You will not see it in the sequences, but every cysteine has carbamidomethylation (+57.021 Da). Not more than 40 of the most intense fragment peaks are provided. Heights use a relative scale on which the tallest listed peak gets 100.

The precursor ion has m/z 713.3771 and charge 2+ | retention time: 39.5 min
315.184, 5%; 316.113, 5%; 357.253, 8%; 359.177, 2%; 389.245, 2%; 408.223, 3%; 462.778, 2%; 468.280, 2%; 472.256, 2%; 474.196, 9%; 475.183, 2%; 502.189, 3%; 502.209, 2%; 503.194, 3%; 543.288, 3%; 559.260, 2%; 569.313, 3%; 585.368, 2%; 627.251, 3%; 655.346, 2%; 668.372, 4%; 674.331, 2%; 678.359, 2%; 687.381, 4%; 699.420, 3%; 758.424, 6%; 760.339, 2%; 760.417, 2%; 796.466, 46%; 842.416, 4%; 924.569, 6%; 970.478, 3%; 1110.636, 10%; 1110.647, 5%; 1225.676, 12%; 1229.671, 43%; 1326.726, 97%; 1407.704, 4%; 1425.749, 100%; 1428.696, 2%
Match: AEDWKPNPVLTR, probability 0.99
PTMs: none
Chemical formula: C64H100N18O19
Precursor error: -1.1 ppm
Bonds covered: 7 of 11
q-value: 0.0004
Organism: Caulobacter vibrioides
Peptide ends: one end was not made by the enzyme
Order taken from the database: A1-E2, P8-V9, L10-R12
Matched peaks:
- b3, 316.11
- y3, 389.25
- internal PNPV, 408.22
- y8^2, 462.78
- a4, 474.20
- b4, 502.19
- y5, 585.37
- y6, 699.42
- y7, 796.47
- y8, 924.57
- y9, 1110.65
- y10, 1225.68
- precursor, 1425.75

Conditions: The sample was taken from Caulobacter vibrioides NA1000. Conditions of this sample: strain: NA1000; material: whole cells. The peptides result from digestion with trypsin. Acquisition instrument: timsTOF Pro.